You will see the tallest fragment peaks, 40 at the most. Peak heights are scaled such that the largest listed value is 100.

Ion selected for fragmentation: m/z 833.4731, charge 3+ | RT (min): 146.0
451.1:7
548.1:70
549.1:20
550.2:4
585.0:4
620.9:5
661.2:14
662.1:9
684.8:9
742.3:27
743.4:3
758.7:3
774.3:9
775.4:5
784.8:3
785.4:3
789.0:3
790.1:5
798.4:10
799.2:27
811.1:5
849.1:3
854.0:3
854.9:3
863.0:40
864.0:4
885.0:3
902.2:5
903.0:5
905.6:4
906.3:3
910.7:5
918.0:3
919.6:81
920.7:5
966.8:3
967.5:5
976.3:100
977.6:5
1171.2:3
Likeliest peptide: (+304.21)-ELLEEHNAQDIQIIPK(+304.21) (confident, 99%)
Error: -2.5 ppm | Explained intensity: 78% | Neutral mass: 2497.397 Da | Stretches of unproven order: E1-Q9
Assigned peaks: 451.1 [y1] | 548.1 [y2] | 549.1 [y2 isotope] | 661.2 [y3] | 684.8 [b9++] | 742.3 [b10++] | 774.3 [y4] | 775.4 [y4 isotope] | 799.2 [b11++] | 863.0 [b12++] | 919.6 [b13++ or y13++] | 976.3 [y14++ or b14++]

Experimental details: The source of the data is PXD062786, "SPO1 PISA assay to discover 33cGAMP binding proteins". Sample origin: Bacillus phage SPO1. Sample conditions: material: phage-infected cell lysate; extract: soluble protein after heat treatment (PISA); multiplexed conditions: buffer control, 3′3′-cGAMP 200 µM, 3′3′-cGG 200 µM; heat gradient 48–58 °C. The protease used was trypsin. Note that the data were acquired on Orbitrap Eclipse with CID fragmentation. MS2 resolution: low (0.5 m/z tolerance).